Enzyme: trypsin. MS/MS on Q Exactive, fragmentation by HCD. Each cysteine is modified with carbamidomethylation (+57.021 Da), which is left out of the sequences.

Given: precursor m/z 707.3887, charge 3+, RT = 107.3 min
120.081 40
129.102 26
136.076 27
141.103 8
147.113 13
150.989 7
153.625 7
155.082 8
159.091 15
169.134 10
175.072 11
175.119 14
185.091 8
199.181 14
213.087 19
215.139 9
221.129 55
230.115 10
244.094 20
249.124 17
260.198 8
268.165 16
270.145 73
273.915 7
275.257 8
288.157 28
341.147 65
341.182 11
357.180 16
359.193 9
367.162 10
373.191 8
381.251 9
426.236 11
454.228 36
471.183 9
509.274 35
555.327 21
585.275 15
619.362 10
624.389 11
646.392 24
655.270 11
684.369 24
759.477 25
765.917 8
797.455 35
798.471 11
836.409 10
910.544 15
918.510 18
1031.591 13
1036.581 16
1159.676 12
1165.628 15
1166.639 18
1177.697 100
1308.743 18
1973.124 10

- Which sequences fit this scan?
  SSIAPDQLMPGLILETGHIK
Probability correct: 0.99

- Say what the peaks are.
  - y11, 1177.697
- b3-H2O, 270.145
- PDQ internal, 341.147
- PDQL internal, 454.228
- y7, 797.455
- b3, 288.157
- y1-H2O, 129.102
- y6, 684.369
- y5, 555.327
- y12, 1308.743
- DQL internal, 357.180
- PGL internal, 268.165
- PDQLM internal, 585.275
- y8, 910.544
- y1, 147.113
- y11-H2O, 1159.676
- b2, 175.072
- b4-H2O, 341.182
- PGLI internal, 381.251
- b4, 359.193
- y2, 260.198
- QLM internal, 373.191

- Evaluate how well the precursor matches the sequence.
  Referenced to the computed m/z of 707.3855, the error is +4.5 ppm.